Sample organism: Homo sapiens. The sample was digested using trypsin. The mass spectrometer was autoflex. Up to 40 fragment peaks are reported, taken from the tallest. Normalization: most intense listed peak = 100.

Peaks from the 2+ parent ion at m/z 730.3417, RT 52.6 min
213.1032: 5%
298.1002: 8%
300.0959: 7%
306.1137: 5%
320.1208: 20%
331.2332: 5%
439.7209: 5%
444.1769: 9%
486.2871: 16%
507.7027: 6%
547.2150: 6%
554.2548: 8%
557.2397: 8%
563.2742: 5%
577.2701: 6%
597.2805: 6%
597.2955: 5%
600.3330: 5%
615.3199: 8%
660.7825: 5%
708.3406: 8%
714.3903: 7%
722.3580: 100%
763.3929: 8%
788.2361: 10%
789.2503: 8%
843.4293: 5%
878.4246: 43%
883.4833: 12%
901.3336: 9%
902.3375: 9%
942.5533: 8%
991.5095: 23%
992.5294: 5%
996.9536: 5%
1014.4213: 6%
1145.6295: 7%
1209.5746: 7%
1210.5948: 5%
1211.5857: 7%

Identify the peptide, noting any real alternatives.
YSSMIDYNPLEK, probability 99%

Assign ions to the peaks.
b3-H2O = 320.12, y7²⁺ = 439.72, y4 = 486.29, y5 = 600.33, y6 = 763.39, y7 = 878.42, y8 = 991.51, y10 = 1209.57

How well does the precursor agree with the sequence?
Using the theoretical m/z of 730.3423, one obtains an error of -0.8 ppm.